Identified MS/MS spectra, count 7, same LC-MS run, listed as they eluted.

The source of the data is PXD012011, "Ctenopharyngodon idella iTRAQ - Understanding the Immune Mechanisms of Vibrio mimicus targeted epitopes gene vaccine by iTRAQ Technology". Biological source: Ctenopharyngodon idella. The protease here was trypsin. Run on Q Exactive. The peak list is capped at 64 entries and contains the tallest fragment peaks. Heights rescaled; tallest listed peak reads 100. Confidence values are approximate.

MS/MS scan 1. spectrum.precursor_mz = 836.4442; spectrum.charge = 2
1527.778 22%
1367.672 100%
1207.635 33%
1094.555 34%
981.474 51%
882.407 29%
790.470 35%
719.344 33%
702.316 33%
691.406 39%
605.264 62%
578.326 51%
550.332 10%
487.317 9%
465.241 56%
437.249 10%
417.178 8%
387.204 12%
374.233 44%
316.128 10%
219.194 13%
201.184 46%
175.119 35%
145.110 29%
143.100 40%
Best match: [iTRAQ8plex]-C[Carbamidomethyl]LIVYPW[Dioxidation]TQR
Posterior probability: 0.85
Source protein: Beta globin (Q8JH87)
Protein's organism: Ctenopharyngodon idella
Interpreted peaks:
1527.778 22% <n/a>
1367.672 100% <n/a>
1207.635 33% <y9>
1094.555 34% <y8>
981.474 51% <y7>
882.407 29% <y6>
790.470 35% <b4>
719.344 33% <y5>
702.316 33% <y5-NH3>
691.406 39% <b3>
605.264 62% <y4-NH3>
578.326 51% <b2>
550.332 10% <a2>
487.317 9% <n/a>
465.241 56% <b1>
437.249 10% <a1>
417.178 8% <n/a>
387.204 12% <n/a>
374.233 44% <n/a>
316.128 10% <PW[Dioxidation] internal>
219.194 13% <n/a>
201.184 46% <n/a>
175.119 35% <y1>
145.110 29% <n/a>
143.100 40% <n/a>

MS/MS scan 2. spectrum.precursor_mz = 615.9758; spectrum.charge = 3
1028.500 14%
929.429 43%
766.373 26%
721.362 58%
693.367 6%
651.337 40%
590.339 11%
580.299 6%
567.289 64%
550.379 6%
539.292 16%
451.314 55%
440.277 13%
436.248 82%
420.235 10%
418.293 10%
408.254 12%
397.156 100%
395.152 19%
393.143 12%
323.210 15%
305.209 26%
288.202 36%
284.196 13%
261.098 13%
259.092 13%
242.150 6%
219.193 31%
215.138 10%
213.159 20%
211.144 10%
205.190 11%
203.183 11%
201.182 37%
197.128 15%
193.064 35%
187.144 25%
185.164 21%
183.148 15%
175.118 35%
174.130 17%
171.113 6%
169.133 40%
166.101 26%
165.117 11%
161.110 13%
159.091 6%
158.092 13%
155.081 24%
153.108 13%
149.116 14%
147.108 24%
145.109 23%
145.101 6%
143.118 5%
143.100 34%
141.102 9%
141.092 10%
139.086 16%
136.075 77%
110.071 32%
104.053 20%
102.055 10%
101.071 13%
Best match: [iTRAQ8plex]-MMPGPVYDAYELR
Posterior probability: 0.99
Source protein: Annexin (B7U3W3)
Protein's organism: Ctenopharyngodon idella
Interpreted peaks:
1028.500 14% <y8>
929.429 43% <y7>
766.373 26% <y6>
721.362 58% <b4>
693.367 6% <a4>
651.337 40% <y5>
590.339 11% <n/a>
580.299 6% <y4>
567.289 64% <b2>
550.379 6% <n/a>
539.292 16% <a2>
451.314 55% <n/a>
440.277 13% <n/a>
436.248 82% <b1>
420.235 10% <n/a>
418.293 10% <n/a>
408.254 12% <a1>
397.156 100% <n/a>
395.152 19% <n/a>
393.143 12% <n/a>
323.210 15% <n/a>
305.209 26% <cleaved tag>
288.202 36% <y2>
284.196 13% <n/a>
261.098 13% <n/a>
259.092 13% <n/a>
242.150 6% <n/a>
219.193 31% <n/a>
215.138 10% <n/a>
213.159 20% <n/a>
211.144 10% <n/a>
205.190 11% <n/a>
203.183 11% <n/a>
201.182 37% <n/a>
197.128 15% <n/a>
193.064 35% <n/a>
187.144 25% <n/a>
185.164 21% <n/a>
183.148 15% <n/a>
175.118 35% <y1>
174.130 17% <n/a>
171.113 6% <n/a>
169.133 40% <n/a>
166.101 26% <n/a>
165.117 11% <n/a>
161.110 13% <n/a>
159.091 6% <n/a>
158.092 13% <y1-NH3>
155.081 24% <n/a>
153.108 13% <n/a>
149.116 14% <n/a>
147.108 24% <n/a>
145.109 23% <n/a>
145.101 6% <n/a>
143.118 5% <n/a>
143.100 34% <n/a>
141.102 9% <n/a>
141.092 10% <n/a>
139.086 16% <n/a>
136.075 77% <Y immonium>
110.071 32% <n/a>
104.053 20% <M immonium>
102.055 10% <E immonium>
101.071 13% <n/a>

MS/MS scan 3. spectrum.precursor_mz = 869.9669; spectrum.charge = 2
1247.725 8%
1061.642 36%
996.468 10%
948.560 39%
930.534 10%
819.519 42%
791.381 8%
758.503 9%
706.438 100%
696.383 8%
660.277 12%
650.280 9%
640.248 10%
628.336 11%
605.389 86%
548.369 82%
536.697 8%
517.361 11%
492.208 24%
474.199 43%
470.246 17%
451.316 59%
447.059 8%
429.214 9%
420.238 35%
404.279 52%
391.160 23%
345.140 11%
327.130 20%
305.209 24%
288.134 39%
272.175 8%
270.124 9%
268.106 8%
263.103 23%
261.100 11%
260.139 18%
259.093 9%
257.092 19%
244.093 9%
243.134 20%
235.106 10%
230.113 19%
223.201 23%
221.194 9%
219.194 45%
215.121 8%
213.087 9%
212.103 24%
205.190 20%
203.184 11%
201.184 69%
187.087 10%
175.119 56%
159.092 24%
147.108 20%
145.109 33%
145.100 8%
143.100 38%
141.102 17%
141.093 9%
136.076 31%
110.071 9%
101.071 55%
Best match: FDQTWLEITGPK[iTRAQ8plex]
Posterior probability: 0.99
Source protein: NADH-ubiquinone oxidoreductase chain 5 (ND5, E2G8I3)
Protein's organism: Ctenopharyngodon idella
Interpreted peaks:
1247.725 8% <y8>
1061.642 36% <y7>
996.468 10% <n/a>
948.560 39% <y6>
930.534 10% <n/a>
819.519 42% <y5>
791.381 8% <n/a>
758.503 9% <n/a>
706.438 100% <y4>
696.383 8% <n/a>
660.277 12% <b5-H2O>
650.280 9% <n/a>
640.248 10% <n/a>
628.336 11% <n/a>
605.389 86% <y3>
548.369 82% <y2>
536.697 8% <n/a>
517.361 11% <n/a>
492.208 24% <b4>
474.199 43% <b4-H2O>
470.246 17% <n/a>
451.316 59% <y1>
447.059 8% <n/a>
429.214 9% <WLE internal>
420.238 35% <n/a>
404.279 52% <n/a>
391.160 23% <b3>
345.140 11% <DQT internal>
327.130 20% <DQT-H2O internal>
305.209 24% <cleaved tag>
288.134 39% <n/a>
272.175 8% <n/a>
270.124 9% <n/a>
268.106 8% <n/a>
263.103 23% <b2>
261.100 11% <n/a>
260.139 18% <n/a>
259.093 9% <n/a>
257.092 19% <n/a>
244.093 9% <n/a>
243.134 20% <n/a>
235.106 10% <a2>
230.113 19% <n/a>
223.201 23% <n/a>
221.194 9% <n/a>
219.194 45% <n/a>
215.121 8% <n/a>
213.087 9% <n/a>
212.103 24% <n/a>
205.190 20% <n/a>
203.184 11% <n/a>
201.184 69% <n/a>
187.087 10% <n/a>
175.119 56% <n/a>
159.092 24% <W immonium>
147.108 20% <n/a>
145.109 33% <n/a>
145.100 8% <n/a>
143.100 38% <n/a>
141.102 17% <n/a>
141.093 9% <n/a>
136.076 31% <n/a>
110.071 9% <n/a>
101.071 55% <Q immonium>

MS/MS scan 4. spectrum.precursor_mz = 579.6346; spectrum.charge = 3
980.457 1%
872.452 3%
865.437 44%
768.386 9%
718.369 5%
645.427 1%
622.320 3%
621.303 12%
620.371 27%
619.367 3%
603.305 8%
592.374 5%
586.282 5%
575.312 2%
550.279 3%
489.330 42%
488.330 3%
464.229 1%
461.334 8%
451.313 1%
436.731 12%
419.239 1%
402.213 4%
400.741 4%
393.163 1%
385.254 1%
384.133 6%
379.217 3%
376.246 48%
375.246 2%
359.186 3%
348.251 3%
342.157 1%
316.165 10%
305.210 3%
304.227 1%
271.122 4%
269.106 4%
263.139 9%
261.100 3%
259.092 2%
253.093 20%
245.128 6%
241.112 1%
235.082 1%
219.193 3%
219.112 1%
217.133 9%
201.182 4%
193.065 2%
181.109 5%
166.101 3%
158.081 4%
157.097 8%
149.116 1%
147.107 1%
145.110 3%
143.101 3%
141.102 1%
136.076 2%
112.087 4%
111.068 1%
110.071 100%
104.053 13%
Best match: [iTRAQ8plex]-AIMHDPFAMRPF
Posterior probability: 0.99
Source protein: phosphoenolpyruvate carboxykinase (GTP) (A0A499PP01)
Protein's organism: Ctenopharyngodon idella
Interpreted peaks:
980.457 1% <y8>
872.452 3% <b5>
865.437 44% <y7>
768.386 9% <y6>
718.369 5% <n/a>
645.427 1% <n/a>
622.320 3% <n/a>
621.303 12% <y5>
620.371 27% <b3>
619.367 3% <n/a>
603.305 8% <PFAMR internal>
592.374 5% <a3>
586.282 5% <n/a>
575.312 2% <n/a>
550.279 3% <y4>
489.330 42% <b2>
488.330 3% <n/a>
464.229 1% <n/a>
461.334 8% <a2>
451.313 1% <n/a>
436.731 12% <b5(2+)>
419.239 1% <y3>
402.213 4% <y3-NH3>
400.741 4% <n/a>
393.163 1% <n/a>
385.254 1% <n/a>
384.133 6% <MHD internal>
379.217 3% <b4(2+)>
376.246 48% <b1>
375.246 2% <n/a>
359.186 3% <AMR internal>
348.251 3% <a1>
342.157 1% <n/a>
316.165 10% <PFA internal>
305.210 3% <cleaved tag>
304.227 1% <n/a>
271.122 4% <n/a>
269.106 4% <MH internal>
263.139 9% <y2>
261.100 3% <n/a>
259.092 2% <n/a>
253.093 20% <HD internal>
245.128 6% <y2-H2O>
241.112 1% <MH-CO internal>
235.082 1% <n/a>
219.193 3% <n/a>
219.112 1% <FA internal>
217.133 9% <n/a>
201.182 4% <n/a>
193.065 2% <n/a>
181.109 5% <n/a>
166.101 3% <n/a>
158.081 4% <n/a>
157.097 8% <n/a>
149.116 1% <n/a>
147.107 1% <n/a>
145.110 3% <n/a>
143.101 3% <n/a>
141.102 1% <n/a>
136.076 2% <n/a>
112.087 4% <R-NH3 immonium>
111.068 1% <n/a>
110.071 100% <H immonium>
104.053 13% <M immonium>

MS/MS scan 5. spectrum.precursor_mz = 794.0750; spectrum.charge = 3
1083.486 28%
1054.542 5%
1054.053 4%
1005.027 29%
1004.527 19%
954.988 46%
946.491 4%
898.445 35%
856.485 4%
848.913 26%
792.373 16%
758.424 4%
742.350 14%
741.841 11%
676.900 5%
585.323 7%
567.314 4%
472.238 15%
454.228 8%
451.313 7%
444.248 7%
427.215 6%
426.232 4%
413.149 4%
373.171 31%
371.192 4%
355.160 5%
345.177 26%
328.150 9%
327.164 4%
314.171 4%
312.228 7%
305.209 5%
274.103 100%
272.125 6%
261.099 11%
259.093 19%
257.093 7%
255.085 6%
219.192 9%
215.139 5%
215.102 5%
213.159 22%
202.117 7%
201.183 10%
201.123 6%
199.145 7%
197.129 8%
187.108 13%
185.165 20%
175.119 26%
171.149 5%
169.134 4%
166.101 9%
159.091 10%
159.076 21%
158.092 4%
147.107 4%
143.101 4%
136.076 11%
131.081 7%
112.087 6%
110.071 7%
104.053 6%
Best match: TGDVVIVLTGWRPGSGYTNTMR
Posterior probability: 0.90
Source protein: Pyruvate kinase (PK-like, A0A126FC30)
Protein's organism: Ctenopharyngodon idella
Interpreted peaks:
1083.486 28% <y10>
1054.542 5% <n/a>
1054.053 4% <y19(2+)>
1005.027 29% <y18(2+) M+1>
1004.527 19% <y18(2+)>
954.988 46% <y17(2+)>
946.491 4% <n/a>
898.445 35% <y16(2+)>
856.485 4% <n/a>
848.913 26% <y15(2+)>
792.373 16% <y14(2+)>
758.424 4% <n/a>
742.350 14% <y13(2+) M+1>
741.841 11% <y13(2+)>
676.900 5% <n/a>
585.323 7% <b6>
567.314 4% <b6-H2O>
472.238 15% <b5>
454.228 8% <b5-H2O>
451.313 7% <n/a>
444.248 7% <a5>
427.215 6% <n/a>
426.232 4% <n/a>
413.149 4% <n/a>
373.171 31% <b4>
371.192 4% <GDVV internal>
355.160 5% <b4-H2O>
345.177 26% <a4>
328.150 9% <n/a>
327.164 4% <n/a>
314.171 4% <DVV internal>
312.228 7% <VVI internal>
305.209 5% <n/a>
274.103 100% <b3>
272.125 6% <GDV internal>
261.099 11% <n/a>
259.093 19% <n/a>
257.093 7% <n/a>
255.085 6% <n/a>
219.192 9% <n/a>
215.139 5% <LT internal>
215.102 5% <DV internal>
213.159 22% <VI internal>
202.117 7% <n/a>
201.183 10% <n/a>
201.123 6% <n/a>
199.145 7% <VV internal>
197.129 8% <LT-H2O internal>
187.108 13% <DV-CO internal>
185.165 20% <VI-CO internal>
175.119 26% <y1>
171.149 5% <VV-CO internal>
169.134 4% <n/a>
166.101 9% <n/a>
159.091 10% <W immonium>
159.076 21% <b2>
158.092 4% <y1-NH3>
147.107 4% <n/a>
143.101 4% <n/a>
136.076 11% <Y immonium>
131.081 7% <a2>
112.087 6% <R-NH3 immonium>
110.071 7% <n/a>
104.053 6% <M immonium>

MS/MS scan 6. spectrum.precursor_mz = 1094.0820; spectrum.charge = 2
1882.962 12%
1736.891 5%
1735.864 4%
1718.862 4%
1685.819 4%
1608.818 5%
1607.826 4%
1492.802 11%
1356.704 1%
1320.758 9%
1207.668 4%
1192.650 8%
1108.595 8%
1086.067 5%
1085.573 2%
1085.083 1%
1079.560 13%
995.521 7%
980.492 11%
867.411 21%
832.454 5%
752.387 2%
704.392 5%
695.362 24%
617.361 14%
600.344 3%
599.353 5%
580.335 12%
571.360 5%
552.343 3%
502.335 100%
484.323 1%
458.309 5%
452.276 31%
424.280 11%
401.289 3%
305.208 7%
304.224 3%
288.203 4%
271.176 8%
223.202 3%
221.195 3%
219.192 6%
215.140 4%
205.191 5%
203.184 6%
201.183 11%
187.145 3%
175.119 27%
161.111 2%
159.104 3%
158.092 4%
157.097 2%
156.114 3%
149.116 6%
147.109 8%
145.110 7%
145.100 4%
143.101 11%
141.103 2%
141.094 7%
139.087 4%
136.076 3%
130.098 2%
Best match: [iTRAQ8plex]-FQDGDLVLYQSN[Deamidated]TILR
Posterior probability: 0.99
Interpreted peaks:
1882.962 12% <b14-NH3>
1736.891 5% <n/a>
1735.864 4% <y15>
1718.862 4% <y15-NH3>
1685.819 4% <b12>
1608.818 5% <y14 M+1>
1607.826 4% <y14>
1492.802 11% <y13>
1356.704 1% <n/a>
1320.758 9% <y11>
1207.668 4% <y10>
1192.650 8% <b8>
1108.595 8% <y9>
1086.067 5% <p-NH3(2+) M+1>
1085.573 2% <p-NH3(2+)>
1085.083 1% <p-H2O(2+)>
1079.560 13% <b7>
995.521 7% <y8>
980.492 11% <b6>
867.411 21% <b5>
832.454 5% <y7>
752.387 2% <b4>
704.392 5% <y6>
695.362 24% <b3>
617.361 14% <y5>
600.344 3% <y5-NH3>
599.353 5% <y5-H2O>
580.335 12% <b2>
571.360 5% <n/a>
552.343 3% <a2>
502.335 100% <y4>
484.323 1% <y4-H2O>
458.309 5% <n/a>
452.276 31% <b1>
424.280 11% <a1>
401.289 3% <y3>
305.208 7% <n/a>
304.224 3% <n/a>
288.203 4% <y2>
271.176 8% <y2-NH3>
223.202 3% <n/a>
221.195 3% <n/a>
219.192 6% <n/a>
215.140 4% <TI internal>
205.191 5% <n/a>
203.184 6% <n/a>
201.183 11% <n/a>
187.145 3% <TI-CO internal>
175.119 27% <y1>
161.111 2% <n/a>
159.104 3% <n/a>
158.092 4% <y1-NH3>
157.097 2% <n/a>
156.114 3% <n/a>
149.116 6% <n/a>
147.109 8% <n/a>
145.110 7% <n/a>
145.100 4% <n/a>
143.101 11% <n/a>
141.103 2% <n/a>
141.094 7% <n/a>
139.087 4% <n/a>
136.076 3% <Y immonium>
130.098 2% <n/a>

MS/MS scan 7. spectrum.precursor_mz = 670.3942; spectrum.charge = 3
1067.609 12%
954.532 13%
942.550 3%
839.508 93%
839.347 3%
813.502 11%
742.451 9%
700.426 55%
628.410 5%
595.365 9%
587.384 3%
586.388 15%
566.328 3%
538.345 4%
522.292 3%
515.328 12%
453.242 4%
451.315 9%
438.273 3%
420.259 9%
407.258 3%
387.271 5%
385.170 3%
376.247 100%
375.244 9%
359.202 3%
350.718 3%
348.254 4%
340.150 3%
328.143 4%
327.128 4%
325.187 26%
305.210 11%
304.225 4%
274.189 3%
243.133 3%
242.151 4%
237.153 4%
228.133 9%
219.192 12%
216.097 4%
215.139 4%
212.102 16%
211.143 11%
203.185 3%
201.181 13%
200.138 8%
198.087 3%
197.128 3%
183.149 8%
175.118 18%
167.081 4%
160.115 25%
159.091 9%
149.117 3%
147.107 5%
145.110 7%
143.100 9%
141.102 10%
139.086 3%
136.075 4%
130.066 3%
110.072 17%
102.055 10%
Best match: [iTRAQ8plex]-APLNLEIDPNIQIVR
Posterior probability: 0.99
Source protein: Keratin-like protein (C1KH73)
Protein's organism: Ctenopharyngodon idella
Interpreted peaks:
1067.609 12% <y9>
954.532 13% <y8>
942.550 3% <b6>
839.508 93% <y7>
839.347 3% <n/a>
813.502 11% <b5>
742.451 9% <y6>
700.426 55% <b4>
628.410 5% <y5>
595.365 9% <n/a>
587.384 3% <n/a>
586.388 15% <b3>
566.328 3% <PNIQI internal>
538.345 4% <n/a>
522.292 3% <n/a>
515.328 12% <y4>
453.242 4% <PNIQ internal>
451.315 9% <n/a>
438.273 3% <n/a>
420.259 9% <y7(2+)>
407.258 3% <n/a>
387.271 5% <y3>
385.170 3% <n/a>
376.247 100% <b1>
375.244 9% <n/a>
359.202 3% <n/a>
350.718 3% <n/a>
348.254 4% <a1>
340.150 3% <n/a>
328.143 4% <n/a>
327.128 4% <DPN internal>
325.187 26% <PLN internal>
305.210 11% <cleaved tag>
304.225 4% <n/a>
274.189 3% <y2>
243.133 3% <LE internal>
242.151 4% <IQ internal>
237.153 4% <n/a>
228.133 9% <LN internal>
219.192 12% <n/a>
216.097 4% <n/a>
215.139 4% <LE-CO internal>
212.102 16% <PN internal>
211.143 11% <PL internal>
203.185 3% <n/a>
201.181 13% <n/a>
200.138 8% <LN-CO internal>
198.087 3% <n/a>
197.128 3% <n/a>
183.149 8% <PL-CO internal>
175.118 18% <y1>
167.081 4% <n/a>
160.115 25% <n/a>
159.091 9% <n/a>
149.117 3% <n/a>
147.107 5% <n/a>
145.110 7% <n/a>
143.100 9% <n/a>
141.102 10% <n/a>
139.086 3% <n/a>
136.075 4% <n/a>
130.066 3% <n/a>
110.072 17% <n/a>
102.055 10% <E immonium>